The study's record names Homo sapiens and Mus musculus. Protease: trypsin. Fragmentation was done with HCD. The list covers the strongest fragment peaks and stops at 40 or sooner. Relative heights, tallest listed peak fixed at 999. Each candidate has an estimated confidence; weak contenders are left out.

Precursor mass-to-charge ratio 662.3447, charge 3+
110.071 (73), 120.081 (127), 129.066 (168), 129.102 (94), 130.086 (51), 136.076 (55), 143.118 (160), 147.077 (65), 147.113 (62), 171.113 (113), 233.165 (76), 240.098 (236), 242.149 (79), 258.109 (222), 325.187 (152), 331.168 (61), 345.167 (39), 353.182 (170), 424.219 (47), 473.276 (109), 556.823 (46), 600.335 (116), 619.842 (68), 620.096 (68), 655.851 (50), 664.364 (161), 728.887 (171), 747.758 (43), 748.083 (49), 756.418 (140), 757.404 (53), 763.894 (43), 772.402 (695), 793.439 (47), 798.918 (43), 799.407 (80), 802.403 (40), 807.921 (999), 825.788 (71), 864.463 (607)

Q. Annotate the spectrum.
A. 129.066 [int(AG)], 143.118 [int(AV-CO)], 171.113 [int(AV)], 240.098 [b(2)-H2O], 242.149 [int(QI)], 258.109 [b(2)], 353.182 [b(3)-H2O], 424.219 [b(4)-H2O], 556.823 [y(10)++], 600.335 [y(11)++], 655.851 [y(12)-NH3++], 664.364 [y(12)++], 728.887 [y(13)++], 756.418 [y(7)], 763.894 [y(14)-NH3++], 772.402 [y(14)++], 798.918 [y(15)-H2O++], 799.407 [y(15)-NH3++], 807.921 [y(15)++], 864.463 [y(16)++]

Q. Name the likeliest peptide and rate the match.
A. EQIASEQSSRLPWAVAGR (firm)